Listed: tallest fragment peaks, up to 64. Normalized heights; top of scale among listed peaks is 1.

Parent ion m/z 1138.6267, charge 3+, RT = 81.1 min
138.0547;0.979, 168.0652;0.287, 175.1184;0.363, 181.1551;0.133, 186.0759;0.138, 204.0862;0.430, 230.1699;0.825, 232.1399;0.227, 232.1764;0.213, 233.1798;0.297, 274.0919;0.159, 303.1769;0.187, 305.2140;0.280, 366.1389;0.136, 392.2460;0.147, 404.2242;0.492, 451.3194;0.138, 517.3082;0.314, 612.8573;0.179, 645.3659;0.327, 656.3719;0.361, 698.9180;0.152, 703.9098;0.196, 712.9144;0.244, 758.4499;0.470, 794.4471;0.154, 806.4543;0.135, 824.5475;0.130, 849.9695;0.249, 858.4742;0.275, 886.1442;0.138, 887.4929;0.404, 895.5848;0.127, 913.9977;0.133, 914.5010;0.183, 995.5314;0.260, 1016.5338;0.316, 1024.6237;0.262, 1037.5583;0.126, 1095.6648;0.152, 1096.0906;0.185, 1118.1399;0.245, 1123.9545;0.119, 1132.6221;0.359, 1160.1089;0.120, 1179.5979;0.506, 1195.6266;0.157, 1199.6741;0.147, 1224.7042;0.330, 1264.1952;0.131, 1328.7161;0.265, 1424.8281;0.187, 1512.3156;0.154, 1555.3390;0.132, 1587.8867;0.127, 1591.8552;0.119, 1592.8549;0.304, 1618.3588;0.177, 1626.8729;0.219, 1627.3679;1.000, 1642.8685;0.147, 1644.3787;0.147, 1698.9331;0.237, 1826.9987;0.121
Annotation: y1 +R (175.1184) | y2 +G (232.1399) | y3 +A (303.1769) | y4 +T (404.2242) | y5 +I (517.3082) | y6 +Q (645.3659) | y7 +L (758.4499) | y8 +E (887.4929) | y9 +E (1016.5338) | y10 +Y (1179.5979) | y11^2 +K[+304.2071] (806.4543) | y12 +S (1698.9331) | y12^2 (849.9695) | y13 +Q (1826.9987) | y13^2 (913.9977) | y14^2 +Y (995.5314) | y17^2 +ESL (1160.1089) | y18^2 +A (1195.6266) | b1 +[+304.2071]-S (392.2460) | b2 +K[+304.2071] (824.5475) | b3 +A (895.5848) | b4 +E (1024.6237) | b5 +A (1095.6648) | b6 +E (1224.7042) | b6^2 (612.8573) | b7^2 +S (656.3719) | b8 +L (1424.8281) | b8^2 (712.9144) | b9 +Y (1587.8867) | b9^2 (794.4471) | b10^2 +Q (858.4742) | b12^2 +SK[+304.2071] (1118.1399) | b13^2 +Y (1199.6741) | b14^2 +E (1264.1952) | b15^2 +E (1328.7161) | b8-H2O^2 (703.9098) | p-H2O^3 (1132.6221) | cleaved tag (305.2140) | y13^2 iso1 (914.5010)
Assignment: [+304.2071]-SK[+304.2071]AEAESLYQSK[+304.2071]YEELQITAGR
Certainty: 0.99
Also possible: none found
Mods: a TMTpro tag on the N-terminus, a TMTpro tag on K2 and a TMTpro tag on K12 | Formula: C132[13C]21H248N32[15N]6O48 | Calculated mass: 3412.8660 Da | Explained intensity: 58% | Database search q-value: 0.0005 | Organism: Homo sapiens | Order not fixed by the main ion series: none

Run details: The sample derives from Homo sapiens. Digestion of the proteins employed trypsin. MS2 spectra: HCD, acquired on Orbitrap Exploris 480.